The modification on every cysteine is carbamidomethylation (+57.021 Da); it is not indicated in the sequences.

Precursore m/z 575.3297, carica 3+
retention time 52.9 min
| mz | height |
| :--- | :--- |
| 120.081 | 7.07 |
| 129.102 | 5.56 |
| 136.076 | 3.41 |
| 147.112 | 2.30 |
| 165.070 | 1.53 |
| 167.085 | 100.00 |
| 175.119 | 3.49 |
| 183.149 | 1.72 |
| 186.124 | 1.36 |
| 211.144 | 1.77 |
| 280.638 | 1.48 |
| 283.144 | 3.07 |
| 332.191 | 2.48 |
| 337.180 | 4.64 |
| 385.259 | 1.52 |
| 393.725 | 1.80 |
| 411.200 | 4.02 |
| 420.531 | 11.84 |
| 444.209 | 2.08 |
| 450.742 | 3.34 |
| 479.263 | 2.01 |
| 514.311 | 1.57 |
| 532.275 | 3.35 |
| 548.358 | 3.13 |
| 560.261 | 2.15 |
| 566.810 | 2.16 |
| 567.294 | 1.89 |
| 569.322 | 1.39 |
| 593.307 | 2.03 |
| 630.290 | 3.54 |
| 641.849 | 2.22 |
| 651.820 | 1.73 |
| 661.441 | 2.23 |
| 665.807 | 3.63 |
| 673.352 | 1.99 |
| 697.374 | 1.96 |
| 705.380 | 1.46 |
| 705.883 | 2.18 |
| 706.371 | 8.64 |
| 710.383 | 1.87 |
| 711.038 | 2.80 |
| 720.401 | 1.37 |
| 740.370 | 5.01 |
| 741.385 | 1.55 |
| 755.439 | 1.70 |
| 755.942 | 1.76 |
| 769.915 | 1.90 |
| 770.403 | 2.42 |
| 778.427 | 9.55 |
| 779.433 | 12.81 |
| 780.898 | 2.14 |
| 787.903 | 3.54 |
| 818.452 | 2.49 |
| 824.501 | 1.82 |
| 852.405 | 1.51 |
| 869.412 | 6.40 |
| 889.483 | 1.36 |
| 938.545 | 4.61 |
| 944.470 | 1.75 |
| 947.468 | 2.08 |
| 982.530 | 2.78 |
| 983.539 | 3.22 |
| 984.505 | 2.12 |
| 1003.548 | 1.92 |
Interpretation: HREHLINYIIFLR
Assignment confidence: 99%
Elemental formula: C81H126N24O18
Explained intensity: 16%
Cleavages seen: 7 of 12
Protein's organism: Homo sapiens
Labelled peaks: 175.119: y1 +R, 548.358: y4 +IFL, 661.441: y5 +I, 824.501: y6 +Y, 938.545: y7 +N, 280.638: b4(2+), 673.352: b5 +L, 337.180: b5(2+), 393.725: b6(2+) +I, 450.742: b7(2+) +N, 532.275: b8(2+) +Y, 710.383: b11-17(2+), 569.322: parent-18(3+), 120.081: imm(F), 136.076: imm(Y)

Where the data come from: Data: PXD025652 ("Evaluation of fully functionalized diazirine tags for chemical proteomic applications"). The origin of the sample is Homo sapiens. Protein digestion was performed with trypsin. Run on Orbitrap Fusion Lumos, fragmented with HCD.